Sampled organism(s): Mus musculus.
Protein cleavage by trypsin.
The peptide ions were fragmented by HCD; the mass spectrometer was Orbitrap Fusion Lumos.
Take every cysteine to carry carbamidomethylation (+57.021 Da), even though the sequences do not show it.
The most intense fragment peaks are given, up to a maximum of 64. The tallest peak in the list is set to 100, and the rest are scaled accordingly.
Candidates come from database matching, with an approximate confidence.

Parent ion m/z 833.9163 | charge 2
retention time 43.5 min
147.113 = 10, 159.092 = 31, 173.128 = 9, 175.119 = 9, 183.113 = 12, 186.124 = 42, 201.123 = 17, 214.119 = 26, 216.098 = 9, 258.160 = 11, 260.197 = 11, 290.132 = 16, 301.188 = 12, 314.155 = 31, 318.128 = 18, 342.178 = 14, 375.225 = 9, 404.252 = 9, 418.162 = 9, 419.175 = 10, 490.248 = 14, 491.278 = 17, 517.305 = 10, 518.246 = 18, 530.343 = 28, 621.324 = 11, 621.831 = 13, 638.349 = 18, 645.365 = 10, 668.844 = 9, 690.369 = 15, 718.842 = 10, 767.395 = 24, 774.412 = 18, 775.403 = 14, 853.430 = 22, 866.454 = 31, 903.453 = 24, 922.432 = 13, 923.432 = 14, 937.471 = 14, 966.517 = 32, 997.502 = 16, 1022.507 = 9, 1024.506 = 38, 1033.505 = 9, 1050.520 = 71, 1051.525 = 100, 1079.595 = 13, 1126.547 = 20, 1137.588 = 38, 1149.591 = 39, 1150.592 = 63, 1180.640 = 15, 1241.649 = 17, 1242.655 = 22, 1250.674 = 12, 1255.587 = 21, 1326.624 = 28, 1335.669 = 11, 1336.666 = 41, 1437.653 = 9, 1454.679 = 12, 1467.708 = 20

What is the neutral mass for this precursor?
Mass (neutral) 1665.818 Da, computed as (m/z − 1.00728) × 2.

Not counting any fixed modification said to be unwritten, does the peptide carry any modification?
The answer is no.

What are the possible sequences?
VTMWVFEEDIGGRK, 99%

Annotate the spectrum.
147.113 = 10 [y1], 159.092 = 31 [Imm-W], 173.128 = 9 [a2], 175.119 = 9 [?], 183.113 = 12 [b2-H2O], 186.124 = 42 [?], 201.123 = 17 [b2], 214.119 = 26 [?], 216.098 = 9 [?], 258.160 = 11 [?], 260.197 = 11 [?], 290.132 = 16 [?], 301.188 = 12 [?], 314.155 = 31 [b3-H2O], 318.128 = 18 [?], 342.178 = 14 [?], 375.225 = 9 [?], 404.252 = 9 [?], 418.162 = 9 [?], 419.175 = 10 [internal TMW], 490.248 = 14 [a4], 491.278 = 17 [?], 517.305 = 10 [?], 518.246 = 18 [b4], 530.343 = 28 [y5], 621.324 = 11 [?], 621.831 = 13 [?], 638.349 = 18 [?], 645.365 = 10 [y6], 668.844 = 9 [?], 690.369 = 15 [?], 718.842 = 10 [?], 767.395 = 24 [?], 774.412 = 18 [y7], 775.403 = 14 [?], 853.430 = 22 [?], 866.454 = 31 [?], 903.453 = 24 [y8], 922.432 = 13 [?], 923.432 = 14 [?], 937.471 = 14 [?], 966.517 = 32 [?], 997.502 = 16 [?], 1022.507 = 9 [?], 1024.506 = 38 [?], 1033.505 = 9 [y9-NH3], 1050.520 = 71 [y9], 1051.525 = 100 [?], 1079.595 = 13 [?], 1126.547 = 20 [?], 1137.588 = 38 [?], 1149.591 = 39 [y10], 1150.592 = 63 [?], 1180.640 = 15 [?], 1241.649 = 17 [?], 1242.655 = 22 [?], 1250.674 = 12 [?], 1255.587 = 21 [?], 1326.624 = 28 [?], 1335.669 = 11 [y11], 1336.666 = 41 [?], 1437.653 = 9 [?], 1454.679 = 12 [?], 1467.708 = 20 [?]
Probable second peptide in the scan: NVQAEEMVEFSSGLK [z=2] - 214.119 b2, 260.197 y2, 342.178 b3, 404.252 y4, 638.349 y6, 767.395 y7, 997.502 y9, 1126.547 y10, 1255.587 y11, 1326.624 y12, 1454.679 y13